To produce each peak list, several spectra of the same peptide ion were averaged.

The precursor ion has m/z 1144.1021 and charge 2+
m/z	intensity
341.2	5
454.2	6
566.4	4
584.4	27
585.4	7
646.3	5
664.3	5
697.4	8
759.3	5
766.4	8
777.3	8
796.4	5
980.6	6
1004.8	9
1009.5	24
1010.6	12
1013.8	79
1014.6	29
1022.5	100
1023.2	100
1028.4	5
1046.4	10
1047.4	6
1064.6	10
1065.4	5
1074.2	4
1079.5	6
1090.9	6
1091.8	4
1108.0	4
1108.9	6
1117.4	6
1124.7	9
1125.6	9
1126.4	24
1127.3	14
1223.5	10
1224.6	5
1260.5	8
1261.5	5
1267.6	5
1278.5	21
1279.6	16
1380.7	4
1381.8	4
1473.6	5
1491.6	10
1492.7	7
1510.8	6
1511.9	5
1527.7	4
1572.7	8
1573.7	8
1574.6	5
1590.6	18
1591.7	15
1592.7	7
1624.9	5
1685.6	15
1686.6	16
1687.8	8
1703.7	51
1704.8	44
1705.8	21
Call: ESYHFLSTVVDNVVLPKDPK
Match confidence: 0.99
Formula: C105H163N25O32
Calculated mass: 2286.1896 Da
Share of listed intensity explained: 56%
Cleavages seen: 10 of 19
Protein's organism: Rattus norvegicus
Interpreted peaks: 1022.5 -> b18^2+, 1703.7 -> b15, 1704.8 -> b15 isotope, 584.4 -> y5, 1009.5 -> y9, 1278.5 -> b11, 1590.6 -> b14, 1279.6 -> b11 isotope, 1686.6 -> b15-H2O isotope, 1685.6 -> b15-H2O, 1591.7 -> b14 isotope, 1010.6 -> y9 isotope, 1223.5 -> y11, 1046.4 -> b9-H2O, 1491.6 -> b13, 1064.6 -> b9, 1124.7 -> y10, 777.3 -> b6, 697.4 -> y6, 1572.7 -> b14-H2O, 1260.5 -> b11-H2O, 585.4 -> y5 isotope, 1047.4 -> b9-H2O isotope, 1510.8 -> y14, 1079.5 -> y19^2+, 341.2 -> y3-H2O, 664.3 -> b5, 1065.4 -> b9 isotope, 1224.6 -> y11 isotope, 1511.9 -> y14 isotope, 1473.6 -> b13-H2O, 646.3 -> b5-H2O, 759.3 -> b6-H2O, 796.4 -> y7, 1261.5 -> b11-H2O isotope

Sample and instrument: Organism of origin: Rattus norvegicus. Fragmentation was done with CID. Expect fragment mass errors of up to 0.5 m/z.